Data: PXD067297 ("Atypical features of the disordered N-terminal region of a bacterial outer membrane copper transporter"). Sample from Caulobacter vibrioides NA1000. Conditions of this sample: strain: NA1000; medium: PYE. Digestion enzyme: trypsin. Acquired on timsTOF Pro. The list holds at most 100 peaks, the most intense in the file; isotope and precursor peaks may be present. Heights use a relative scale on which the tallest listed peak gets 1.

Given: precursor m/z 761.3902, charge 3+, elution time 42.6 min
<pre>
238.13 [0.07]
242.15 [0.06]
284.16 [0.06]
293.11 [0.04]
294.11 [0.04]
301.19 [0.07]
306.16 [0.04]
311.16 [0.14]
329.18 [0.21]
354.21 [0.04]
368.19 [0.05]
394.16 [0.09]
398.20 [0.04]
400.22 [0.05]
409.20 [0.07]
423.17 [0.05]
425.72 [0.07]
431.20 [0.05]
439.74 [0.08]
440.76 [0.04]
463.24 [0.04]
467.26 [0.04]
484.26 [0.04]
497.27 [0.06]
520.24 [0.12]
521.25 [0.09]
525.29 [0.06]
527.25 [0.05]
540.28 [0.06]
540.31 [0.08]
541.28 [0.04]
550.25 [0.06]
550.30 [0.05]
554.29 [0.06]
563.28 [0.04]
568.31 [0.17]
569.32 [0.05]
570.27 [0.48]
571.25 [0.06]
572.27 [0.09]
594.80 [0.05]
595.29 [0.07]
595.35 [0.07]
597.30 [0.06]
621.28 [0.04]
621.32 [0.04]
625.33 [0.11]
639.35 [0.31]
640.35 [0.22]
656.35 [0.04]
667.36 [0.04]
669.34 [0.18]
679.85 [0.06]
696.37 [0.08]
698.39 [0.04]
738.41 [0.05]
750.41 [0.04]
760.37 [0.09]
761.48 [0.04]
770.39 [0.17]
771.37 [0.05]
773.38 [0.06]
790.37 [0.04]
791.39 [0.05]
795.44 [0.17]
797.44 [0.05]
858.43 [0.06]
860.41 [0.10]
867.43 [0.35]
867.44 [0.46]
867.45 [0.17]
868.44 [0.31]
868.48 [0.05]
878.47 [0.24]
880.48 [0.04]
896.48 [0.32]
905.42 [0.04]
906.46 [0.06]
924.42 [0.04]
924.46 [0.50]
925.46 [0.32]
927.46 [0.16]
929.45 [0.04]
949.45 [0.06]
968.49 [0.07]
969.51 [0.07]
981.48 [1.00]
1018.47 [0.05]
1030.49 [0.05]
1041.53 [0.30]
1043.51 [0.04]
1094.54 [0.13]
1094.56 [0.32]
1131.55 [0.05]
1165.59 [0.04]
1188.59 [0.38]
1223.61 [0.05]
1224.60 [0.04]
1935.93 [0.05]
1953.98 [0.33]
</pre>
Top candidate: AVASPAAAGVTYELGGPTVYTMR
How sure: near certain
Modified residues: none
Chemical formula: C101H160N26O32S
Monoisotopic mass: 2281.1413 Da
Error: +3.3 ppm
Explained intensity: 61%
Cleavages seen: 17 of 22
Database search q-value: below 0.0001
Species: Caulobacter vibrioides
Measured neutral mass: 2281.149 Da
Marked peaks: [(981.48, "y9"), (924.46, "y8"), (570.27, "y4"), (867.44, "y7"), (1188.59, "b13"), (1953.98, "y19"), (1094.56, "y10"), (896.48, "b11"), (925.46, "y8 isotope"), (639.35, "b8"), (868.44, "y7 isotope"), (1041.53, "b12-H2O"), (878.47, "b11-H2O"), (640.35, "b8 isotope"), (329.18, "b4"), (669.34, "y5"), (770.39, "y6"), (568.31, "b7"), (795.44, "b10"), (696.37, "b9"), (301.19, "a4"), (968.49, "y19-H2O 2+"), (242.15, "b3"), (497.27, "b6"), (906.46, "y8-H2O"), (368.19, "internal PAAAG"), (1935.93, "y19-H2O"), (550.30, "b7-H2O"), (1223.61, "y11"), (467.26, "internal PAAAGV"), (306.16, "y2")]